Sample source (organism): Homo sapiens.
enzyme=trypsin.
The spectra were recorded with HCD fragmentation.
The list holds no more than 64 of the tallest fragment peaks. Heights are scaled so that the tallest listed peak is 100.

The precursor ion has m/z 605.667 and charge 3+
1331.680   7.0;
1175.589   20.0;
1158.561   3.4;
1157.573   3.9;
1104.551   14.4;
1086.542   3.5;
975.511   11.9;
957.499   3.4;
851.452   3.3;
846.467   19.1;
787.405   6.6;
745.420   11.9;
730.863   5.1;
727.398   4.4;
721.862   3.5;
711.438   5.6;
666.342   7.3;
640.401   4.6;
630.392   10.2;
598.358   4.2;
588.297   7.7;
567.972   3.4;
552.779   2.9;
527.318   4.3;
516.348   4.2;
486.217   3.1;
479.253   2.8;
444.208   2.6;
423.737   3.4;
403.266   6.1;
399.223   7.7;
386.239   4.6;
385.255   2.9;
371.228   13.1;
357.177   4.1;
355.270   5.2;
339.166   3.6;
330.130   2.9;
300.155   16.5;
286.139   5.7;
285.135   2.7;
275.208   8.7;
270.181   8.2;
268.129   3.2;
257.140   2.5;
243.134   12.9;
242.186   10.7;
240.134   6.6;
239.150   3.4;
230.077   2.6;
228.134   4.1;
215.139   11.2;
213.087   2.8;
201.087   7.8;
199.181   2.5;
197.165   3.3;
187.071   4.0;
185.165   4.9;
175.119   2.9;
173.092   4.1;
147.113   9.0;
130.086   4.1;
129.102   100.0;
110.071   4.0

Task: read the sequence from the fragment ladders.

Precursor record: m/z 605.667 | charge 3+ | neutral mass 1813.979 Da.

The y series is read from the C-terminus and starts from water plus a proton (19.018):
y1 147.113: +128.095 = K
y2 275.208: +128.095 = K
y3 403.266: +128.058 = Q
y4 516.348: +113.082 = L/I
y5 630.392: +114.044 = N
y6 745.420: +115.028 = D
y7 846.467: +101.047 = T
y8 975.511: +129.044 = E
y9 1104.551: +129.040 = E
y10 1175.589: +71.038 = A
y? 1331.680: +156.091 = a mass that would fit R, or G + V
Spacing between the final y ion and MH+: 483.31 = a stretch that the mass alone does not identify

For the b series, read from the N-terminus and start from a proton (1.007):
b2 242.186: +241.179 = a mass that would fit K + L/I
b3 355.270: +113.084 = L/I
b? 640.401: +285.131 = a mass that would fit E + R, or V + W
b? 711.438: +71.037 = A

Given the precursor mass, the b ion at 355.270 and the y ion at 1331.680 break bonds that are 129.04 apart: E

So far the sequence reads (241.179 Da)LE(156.091 Da)AEETDNLQKK, with masses in place of the unread parts. L stands for leucine or isoleucine, which have the same mass.

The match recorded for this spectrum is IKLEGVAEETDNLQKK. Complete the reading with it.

IK accounts for the 241.179 gap (calc. 241.179).
GV accounts for the 156.091 gap (calc. 156.090).
The whole peptide comes to 1813.979 Da, against 1813.979 measured.

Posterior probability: 0.99
Annotated peaks: 129.102 = y1-H2O, 130.086 = y1-NH3, 147.113 = y1, 173.092 = int(AE-CO), 187.071 = int(EG), 201.087 = int(AE), 215.139 = int(LE-CO), 228.134 = int(NL), 230.077 = int(DN), 242.186 = b2, 243.134 = int(LE), 268.129 = int(EGV-H2O), 275.208 = y2, 286.139 = int(EGV), 300.155 = int(LEG), 330.130 = int(AEE), 355.270 = b3, 357.177 = int(EGVA), 371.228 = int(KLE), 385.255 = y3-H2O, 386.239 = y3-NH3, 399.223 = int(LEGV), 403.266 = y3, 423.737 = y7++, 444.208 = int(TDNL), 479.253 = y8-H2O++, 516.348 = y4, 552.779 = y9++, 567.972 = y15+++, 588.297 = y10++, 630.392 = y5, 640.401 = b6, 666.342 = y12++, 711.438 = b7, 721.862 = y13-H2O++, 730.863 = y13++, 745.420 = y6, 787.405 = y14++, 846.467 = y7, 851.452 = y15++, 957.499 = y8-H2O, 975.511 = y8, 1086.542 = y9-H2O, 1104.551 = y9, 1157.573 = y10-H2O, 1158.561 = y10-NH3, 1175.589 = y10, 1331.680 = y12